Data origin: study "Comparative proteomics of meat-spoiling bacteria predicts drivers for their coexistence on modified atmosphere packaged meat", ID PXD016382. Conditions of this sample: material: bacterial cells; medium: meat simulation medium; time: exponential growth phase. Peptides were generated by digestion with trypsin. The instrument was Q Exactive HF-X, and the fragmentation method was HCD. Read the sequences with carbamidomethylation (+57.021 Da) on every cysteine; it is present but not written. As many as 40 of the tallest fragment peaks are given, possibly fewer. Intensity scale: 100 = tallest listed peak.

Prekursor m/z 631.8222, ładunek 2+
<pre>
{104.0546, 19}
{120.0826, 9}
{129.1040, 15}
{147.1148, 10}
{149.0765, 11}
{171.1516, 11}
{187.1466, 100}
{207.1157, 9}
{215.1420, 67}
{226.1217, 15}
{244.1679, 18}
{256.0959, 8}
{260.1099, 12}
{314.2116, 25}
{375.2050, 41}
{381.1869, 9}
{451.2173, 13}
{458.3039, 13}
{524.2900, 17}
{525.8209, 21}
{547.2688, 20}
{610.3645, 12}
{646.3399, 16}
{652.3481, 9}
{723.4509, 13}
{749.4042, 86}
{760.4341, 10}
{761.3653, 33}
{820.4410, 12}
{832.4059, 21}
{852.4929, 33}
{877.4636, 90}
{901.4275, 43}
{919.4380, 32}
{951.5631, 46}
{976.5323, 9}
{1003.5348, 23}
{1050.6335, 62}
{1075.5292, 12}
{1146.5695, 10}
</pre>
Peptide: MQGWSNTPLTK (90%)
Explained intensity: 10%; Protein's organism: Carnobacterium maltaromaticum
Ions assigned:
<pre>
{104.0546, 19} <imm M>
{120.0826, 9} <unassigned>
{129.1040, 15} <y(1)-H2O>
{147.1148, 10} <y(1)>
{149.0765, 11} <unassigned>
{171.1516, 11} <unassigned>
{187.1466, 100} <unassigned>
{207.1157, 9} <unassigned>
{215.1420, 67} <unassigned>
{226.1217, 15} <unassigned>
{244.1679, 18} <unassigned>
{256.0959, 8} <unassigned>
{260.1099, 12} <b(2)>
{314.2116, 25} <unassigned>
{375.2050, 41} <unassigned>
{381.1869, 9} <unassigned>
{451.2173, 13} <unassigned>
{458.3039, 13} <y(4)>
{524.2900, 17} <unassigned>
{525.8209, 21} <unassigned>
{547.2688, 20} <unassigned>
{610.3645, 12} <unassigned>
{646.3399, 16} <unassigned>
{652.3481, 9} <unassigned>
{723.4509, 13} <unassigned>
{749.4042, 86} <unassigned>
{760.4341, 10} <y(7)>
{761.3653, 33} <unassigned>
{820.4410, 12} <unassigned>
{832.4059, 21} <unassigned>
{852.4929, 33} <unassigned>
{877.4636, 90} <unassigned>
{901.4275, 43} <unassigned>
{919.4380, 32} <unassigned>
{951.5631, 46} <unassigned>
{976.5323, 9} <unassigned>
{1003.5348, 23} <y(9)>
{1050.6335, 62} <unassigned>
{1075.5292, 12} <unassigned>
{1146.5695, 10} <unassigned>
</pre>
Probable co-eluting peptide: REFNVDASVGAPQVSYR, charge 3, m/z 632.33; its peaks: y(4) 524.2900, b(4) 547.2688, b(5) 646.3399, y(5) 652.3481, y(6) 749.4042, b(6) 761.3653, y(7) 820.4410, b(7) 832.4059, y(8) 877.4636, b(8) 919.4380, y(9) 976.5323, b(10) 1075.5292, b(11) 1146.5695